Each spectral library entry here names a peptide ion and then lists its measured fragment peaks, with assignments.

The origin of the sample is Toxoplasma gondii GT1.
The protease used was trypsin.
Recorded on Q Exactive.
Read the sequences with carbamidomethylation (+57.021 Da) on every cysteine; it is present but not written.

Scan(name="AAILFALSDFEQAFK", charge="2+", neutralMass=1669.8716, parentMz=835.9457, Mz=[115.086, 120.081, 129.102, 130.086, 136.076, 143.081, 147.113, 157.097, 175.119, 183.148, 185.128, 199.180, 201.122, 210.003, 211.143, 215.138, 219.112, 227.174, 233.166, 256.165, 258.108, 261.159, 277.117, 290.149, 294.180, 304.270, 314.172, 327.202, 332.196, 358.211, 359.101, 365.216, 369.253, 374.241, 389.250, 403.232, 429.253, 440.287, 471.298, 474.272, 476.256, 488.321, 493.274, 542.336, 587.351, 617.358, 678.271, 701.793, 730.441, 769.389, 791.346, 817.479, 884.406, 916.537, 940.401, 971.446, 1084.532, 1155.566, 1164.502, 1218.495, 1278.627, 1294.714, 1302.637, 1402.574], ab=[127, 420, 270, 100, 149, 222, 130, 163, 150, 88, 90, 76, 103, 430, 246, 79, 90, 72, 80, 999, 71, 149, 72, 71, 126, 120, 72, 102, 225, 127, 71, 139, 211, 76, 121, 212, 74, 90, 103, 215, 86, 74, 164, 74, 137, 112, 88, 185, 137, 194, 80, 229, 203, 134, 97, 611, 404, 530, 98, 77, 70, 131, 405, 184], annotation=["a2", "F immonium", "y1-H2O", "y1-NH3", "", "b2", "y1", "", "", "", "int(AI)", "int(IL-CO)", "int(LS)", "", "", "", "int(FA)", "int(IL)", "int(LF-CO)", "b3", "int(EQ)", "int(LF)", "int(FE)", "", "y2", "", "", "", "int(LFA)", "", "", "y3", "b4", "int(ILF)", "", "", "", "", "", "", "y4-NH3", "", "y4", "", "b6", "", "", "", "", "y6", "", "", "y7", "", "", "y8", "y9", "y10", "", "", "", "", "y11", ""])
Estimated probability: 0.99

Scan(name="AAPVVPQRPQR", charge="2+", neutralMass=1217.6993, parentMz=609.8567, Mz=[86.097, 101.071, 102.055, 110.071, 112.087, 113.071, 115.087, 129.102, 130.086, 133.043, 136.076, 141.066, 141.102, 143.117, 147.113, 155.081, 157.096, 159.076, 169.134, 171.076, 175.120, 183.112, 185.092, 197.128, 199.107, 203.102, 204.134, 209.009, 209.035, 226.083, 227.102, 240.133, 254.113, 256.128, 272.124, 296.197, 303.177, 304.262, 311.209, 339.203, 341.218, 347.697, 355.068, 364.164, 391.230, 392.206, 400.231, 438.271, 455.263, 530.311, 538.821, 558.202, 574.338, 649.297, 685.273, 686.354, 705.355, 721.421, 764.417, 781.449, 783.398, 863.483, 1044.590, 1091.453], ab=[652, 230, 392, 108, 100, 87, 119, 999, 224, 190, 237, 110, 80, 140, 193, 127, 124, 165, 182, 479, 396, 108, 192, 369, 156, 105, 104, 389, 318, 80, 82, 184, 104, 141, 99, 206, 86, 160, 90, 242, 147, 88, 158, 158, 132, 90, 101, 84, 281, 111, 803, 145, 114, 93, 150, 124, 102, 81, 607, 306, 176, 108, 83, 83], annotation=["", "Q immonium", "", "", "R-NH3 immonium", "", "a2", "", "", "", "", "", "", "", "", "", "", "", "", "", "y1", "", "", "", "", "", "", "", "", "", "", "b3", "", "", "", "int(PVV)", "y2", "", "a4", "b4", "", "", "", "", "y6++", "", "y3", "b5", "", "y9-NH3++", "y9++", "", "y10++", "", "", "", "", "", "y6-NH3", "y6", "", "y7-NH3", "b10", ""])
Estimated probability: 0.99

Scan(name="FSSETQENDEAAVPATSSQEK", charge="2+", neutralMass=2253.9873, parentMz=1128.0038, Mz=[230.113, 258.108, 300.119, 304.127, 304.275, 359.156, 386.205, 387.149, 404.216, 433.173, 491.248, 516.209, 534.221, 572.270, 578.278, 588.227, 644.258, 645.252, 662.279, 663.273, 679.328, 680.311, 701.312, 717.708, 719.321, 750.358, 777.434, 791.325, 809.329, 829.412, 830.404, 847.416, 946.487, 1017.524, 1038.406, 1039.397, 1059.452, 1088.566, 1150.433, 1151.460, 1167.440, 1217.606, 1221.459, 1238.482, 1274.477, 1291.521, 1292.507, 1309.562, 1310.549, 1332.617, 1373.566, 1390.589, 1408.572, 1446.675, 1575.711, 1686.722, 1703.769], ab=[13, 11, 12, 15, 36, 14, 10, 13, 13, 14, 45, 16, 14, 22, 54, 12, 13, 11, 17, 11, 61, 17, 42, 12, 12, 22, 11, 14, 15, 55, 32, 999, 116, 84, 14, 15, 13, 66, 11, 11, 11, 35, 11, 11, 14, 12, 11, 18, 17, 30, 14, 12, 13, 53, 35, 11, 11], annotation=["int(TQ)", "int(QE)", "", "b3-H2O", "", "int(ETQ)", "y3-H2O", "int(DEAA)", "y3", "b4-H2O", "y4", "", "b5-H2O", "int(PATSSQ)", "y5", "", "", "", "b6-H2O", "b6-NH3", "y6", "", "", "", "", "y7", "", "b7-H2O", "b7", "y8-H2O", "y8-NH3", "y8", "y9", "y10", "b9", "", "", "y11", "b10-NH3", "", "b10", "y12", "b11-NH3", "b11", "", "b12-H2O", "b12-NH3", "", "", "y13", "", "b13-H2O", "b13", "y14", "y15", "y16-NH3", "y16"])
Estimated probability: 0.99

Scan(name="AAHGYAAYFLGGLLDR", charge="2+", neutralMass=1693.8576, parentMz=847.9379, Mz=[120.081, 129.102, 133.043, 136.076, 143.081, 143.118, 147.112, 159.091, 175.119, 183.149, 195.088, 197.128, 201.122, 210.012, 211.145, 214.154, 226.118, 228.134, 229.118, 242.149, 244.165, 262.128, 267.114, 280.139, 288.202, 294.180, 337.160, 357.175, 429.190, 472.229, 487.266, 500.224, 571.258, 630.357, 642.295, 644.290, 697.384, 743.457, 776.898, 794.901, 795.402, 805.365, 839.414, 852.425, 875.434, 890.512, 891.550, 931.468, 934.479, 952.424, 995.557, 996.563, 1022.518, 1053.573, 1106.508, 1124.609, 1135.593, 1136.597, 1168.562, 1195.645, 1218.624, 1223.677, 1358.707, 1415.722], ab=[662, 409, 115, 386, 115, 142, 174, 284, 519, 281, 217, 157, 179, 248, 162, 182, 119, 137, 103, 147, 336, 300, 106, 497, 142, 109, 331, 179, 120, 284, 166, 400, 268, 247, 182, 101, 104, 162, 436, 107, 116, 104, 118, 104, 119, 368, 225, 104, 105, 152, 149, 454, 185, 481, 161, 597, 119, 128, 112, 811, 116, 103, 494, 999], annotation=["F immonium", "", "", "Y immonium", "b2", "", "", "", "y1", "", "int(HG)", "", "int(LD-CO)", "", "", "", "", "int(LGG)", "int(LD)", "", "", "b3-H2O", "", "b3", "", "", "b4", "", "int(AHGY)", "a5", "", "b5", "b6", "y6", "b7", "", "", "", "y14++", "", "", "b8", "parent-NH3++", "", "", "y8", "", "", "", "b9", "", "", "", "y9", "", "y10", "", "", "", "y11", "", "", "y12", "y13"])
Estimated probability: 0.99

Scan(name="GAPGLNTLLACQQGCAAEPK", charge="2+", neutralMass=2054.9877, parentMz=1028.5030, Mz=[155.081, 172.108, 210.446, 210.471, 226.155, 240.171, 244.165, 268.166, 283.140, 329.181, 355.197, 368.229, 373.207, 382.209, 396.226, 444.244, 465.245, 466.239, 483.259, 515.282, 568.344, 578.331, 579.324, 593.309, 594.291, 596.343, 675.312, 692.402, 706.394, 707.375, 709.421, 724.393, 732.334, 780.461, 819.472, 820.461, 837.488, 860.396, 955.465, 955.970, 956.457, 964.473, 971.430, 976.335, 986.520, 988.451, 1011.497, 1012.488, 1089.438, 1148.482, 1202.515, 1219.519, 1330.659, 1331.660, 1332.606, 1444.754, 1445.696, 1546.738, 1555.741, 1643.777, 1660.781, 1661.752, 1684.785, 1799.912], ab=[178, 167, 110, 191, 143, 99, 777, 219, 121, 86, 228, 150, 83, 440, 97, 138, 251, 74, 130, 119, 80, 224, 99, 99, 84, 164, 105, 132, 131, 108, 206, 80, 299, 99, 76, 105, 82, 125, 98, 173, 178, 394, 127, 75, 78, 125, 91, 135, 95, 663, 100, 999, 82, 106, 961, 118, 316, 234, 82, 82, 228, 176, 155, 76], annotation=["int(PG)", "", "", "", "y2-H2O", "", "y2", "int(PGL)", "b4", "int(LNT)", "y3-H2O", "a5", "y3", "int(PGLN)", "b5", "y4", "", "", "int(PGLNT)", "y5", "", "", "", "b7-H2O", "b7-NH3", "int(PGLNTL)", "y6", "", "b8-H2O", "b8-NH3", "", "b8", "y7", "", "b9-H2O", "b9-NH3", "b9", "y8", "y18-H2O++", "y18-NH3++", "", "y18++", "y9-NH3", "", "", "y9", "", "", "", "y10", "", "y11", "", "", "y12", "", "y13", "y14", "", "", "y15", "", "", ""])
Estimated probability: 0.99